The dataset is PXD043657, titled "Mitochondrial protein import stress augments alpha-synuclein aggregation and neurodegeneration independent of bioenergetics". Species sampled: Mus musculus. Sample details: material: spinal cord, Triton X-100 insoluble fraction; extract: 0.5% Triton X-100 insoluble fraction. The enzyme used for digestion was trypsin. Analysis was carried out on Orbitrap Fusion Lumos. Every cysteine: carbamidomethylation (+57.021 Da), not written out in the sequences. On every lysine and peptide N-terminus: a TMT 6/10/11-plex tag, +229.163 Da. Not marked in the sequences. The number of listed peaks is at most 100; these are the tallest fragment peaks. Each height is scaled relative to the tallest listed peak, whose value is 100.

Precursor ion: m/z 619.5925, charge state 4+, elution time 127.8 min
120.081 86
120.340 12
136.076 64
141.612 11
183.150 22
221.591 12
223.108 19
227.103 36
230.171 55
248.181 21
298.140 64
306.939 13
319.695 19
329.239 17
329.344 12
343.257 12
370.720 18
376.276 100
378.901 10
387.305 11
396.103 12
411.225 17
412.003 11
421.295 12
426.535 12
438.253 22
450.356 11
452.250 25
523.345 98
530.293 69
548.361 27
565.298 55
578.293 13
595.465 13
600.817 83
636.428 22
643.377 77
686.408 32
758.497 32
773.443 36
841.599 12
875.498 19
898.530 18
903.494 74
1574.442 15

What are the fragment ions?
376.28 [y1] | 523.35 [y2] | 686.41 [y3] | 773.44 [y4] | 530.29 [b2] | 643.38 [b3] | 370.72 [b4++] | 903.49 [b5] | 452.25 [b5++] | 565.30 [b7++] | 600.82 [b8++] | 875.50 [a5] | 227.10 [internal PE] | 298.14 [internal PEA] | 411.23 [internal PEAI] | 120.08 [F immonium] | 136.08 [Y immonium] | 230.17 [intact tag]

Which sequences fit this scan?
- YHLPYPEAIFEISYFK (99%)